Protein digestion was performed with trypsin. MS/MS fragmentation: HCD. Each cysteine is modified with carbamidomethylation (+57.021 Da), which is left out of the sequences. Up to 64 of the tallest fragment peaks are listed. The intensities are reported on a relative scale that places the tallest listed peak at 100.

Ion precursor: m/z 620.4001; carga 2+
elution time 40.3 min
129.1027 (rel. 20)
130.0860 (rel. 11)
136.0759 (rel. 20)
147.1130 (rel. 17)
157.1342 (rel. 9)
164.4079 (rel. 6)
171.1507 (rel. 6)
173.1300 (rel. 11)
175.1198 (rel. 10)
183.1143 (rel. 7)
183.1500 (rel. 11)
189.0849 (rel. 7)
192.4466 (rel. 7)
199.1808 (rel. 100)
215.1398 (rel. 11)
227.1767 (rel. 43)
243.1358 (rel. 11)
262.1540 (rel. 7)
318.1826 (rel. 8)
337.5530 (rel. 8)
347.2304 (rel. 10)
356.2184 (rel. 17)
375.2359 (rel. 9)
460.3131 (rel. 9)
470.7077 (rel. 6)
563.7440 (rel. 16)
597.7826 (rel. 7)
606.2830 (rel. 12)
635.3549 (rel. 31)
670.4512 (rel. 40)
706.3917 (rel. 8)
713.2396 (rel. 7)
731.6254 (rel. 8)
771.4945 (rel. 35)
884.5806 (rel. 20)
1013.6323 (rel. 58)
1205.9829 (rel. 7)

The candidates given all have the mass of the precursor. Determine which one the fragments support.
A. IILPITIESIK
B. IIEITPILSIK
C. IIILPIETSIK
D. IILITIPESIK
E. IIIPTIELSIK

B; IIEITPILSIK.

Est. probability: 99%
Ions assigned: 129.10 y1-H2O, 130.09 y1-NH3, 147.11 y1, 199.18 a2, 215.14 internal-IT, 227.18 b2, 243.14 internal-IE, 347.23 y3, 356.22 b3, 460.31 y4, 670.45 y6, 771.49 y7, 884.58 y8, 1013.63 y9